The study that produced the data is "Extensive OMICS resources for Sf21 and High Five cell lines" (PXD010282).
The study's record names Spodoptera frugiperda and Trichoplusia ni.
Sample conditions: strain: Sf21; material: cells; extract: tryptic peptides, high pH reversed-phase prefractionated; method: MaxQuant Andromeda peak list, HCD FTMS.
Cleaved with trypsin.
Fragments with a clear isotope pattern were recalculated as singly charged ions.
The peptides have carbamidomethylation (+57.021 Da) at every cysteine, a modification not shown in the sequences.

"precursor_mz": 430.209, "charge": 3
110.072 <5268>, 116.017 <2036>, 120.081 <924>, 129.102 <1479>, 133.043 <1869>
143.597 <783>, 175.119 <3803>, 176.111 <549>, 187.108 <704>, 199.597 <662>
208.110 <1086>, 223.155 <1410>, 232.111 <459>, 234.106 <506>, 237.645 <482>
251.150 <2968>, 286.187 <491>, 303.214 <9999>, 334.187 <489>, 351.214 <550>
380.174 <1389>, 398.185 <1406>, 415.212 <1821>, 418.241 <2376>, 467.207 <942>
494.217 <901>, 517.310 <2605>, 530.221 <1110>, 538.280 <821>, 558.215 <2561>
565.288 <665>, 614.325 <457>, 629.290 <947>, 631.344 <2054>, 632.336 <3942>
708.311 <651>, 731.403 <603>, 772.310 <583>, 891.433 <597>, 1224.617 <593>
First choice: HLM[Oxidation]CVDVDKR
Estimated probability: 0.99
Modifications: oxidation on M3; Chemical formula: C52H89N17O17S2; Calculated monoisotopic mass: 1287.6064 Da; Matched intensity: 74%; Backbone bonds with an ion: 8 of 9; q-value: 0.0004; Measured neutral mass: 1287.605 Da; Order taken from the database: H1-L2
Fragment annotation: 110.072 -> imm H | 133.043 -> imm C(cam) | 143.597 -> y2-NH3^2+ | 175.119 -> y1 | 199.597 -> b3^2+ | 223.155 -> a2 | 251.150 -> b2 | 286.187 -> y2-NH3 | 303.214 -> y2 | 334.187 -> b3-CH4SO | 380.174 -> b3-H2O | 398.185 -> b3 | 418.241 -> y3 | 494.217 -> b4-CH4SO | 517.310 -> y4 | 530.221 -> a4 | 558.215 -> b4 | 614.325 -> y5-H2O | 632.336 -> y5 | 708.311 -> b6-CH4SO | 731.403 -> y6 | 772.310 -> b6 | 891.433 -> y7